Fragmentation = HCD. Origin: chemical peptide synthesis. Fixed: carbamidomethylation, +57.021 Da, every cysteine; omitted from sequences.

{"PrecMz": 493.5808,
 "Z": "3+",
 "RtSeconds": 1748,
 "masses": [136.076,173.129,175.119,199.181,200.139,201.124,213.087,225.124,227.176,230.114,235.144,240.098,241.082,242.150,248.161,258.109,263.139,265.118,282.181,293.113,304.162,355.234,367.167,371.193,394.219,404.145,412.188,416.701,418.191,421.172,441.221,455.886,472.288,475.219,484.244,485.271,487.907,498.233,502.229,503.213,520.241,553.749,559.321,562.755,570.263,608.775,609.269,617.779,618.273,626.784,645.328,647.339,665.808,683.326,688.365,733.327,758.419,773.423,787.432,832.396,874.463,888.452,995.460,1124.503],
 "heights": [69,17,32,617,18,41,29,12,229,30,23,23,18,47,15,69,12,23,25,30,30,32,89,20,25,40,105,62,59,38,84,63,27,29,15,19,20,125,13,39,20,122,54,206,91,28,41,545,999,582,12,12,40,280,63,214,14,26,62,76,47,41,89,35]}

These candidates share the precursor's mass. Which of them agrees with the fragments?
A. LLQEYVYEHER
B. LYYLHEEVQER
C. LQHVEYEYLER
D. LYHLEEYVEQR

It's A: LLQEYVYEHER. A count of matched b and y ions gives 17 for A, 3 for B, 4 for C and 2 for D.

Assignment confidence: 0.99
What each peak is:
618.273  y9-NH3²⁺
199.181  a2
626.784  y9²⁺
617.779  y9-H2O²⁺
683.326  y10²⁺
227.176  b2
733.327  y5
562.755  y8²⁺
498.233  y7²⁺
553.749  y8-H2O²⁺
570.263  y4
995.460  y7
367.167  y5²⁺
441.221  y3
832.396  y6
258.109  int. QE
136.076  Imm-Y
455.886  y10³⁺
416.701  y6²⁺
418.191  y9³⁺
242.150  int. LQ
421.172  int. QEY
1124.503  y8
355.234  b3
175.119  y1
230.114  int. QE-CO
293.113  int. EY
304.162  y2
240.098  int. QE-H2O
265.118  int. EY-CO
235.144  int. YV-CO
487.907  prec-NH3³⁺
520.241  int. QEYV
371.193  int. LQE
647.339  b5
263.139  int. YV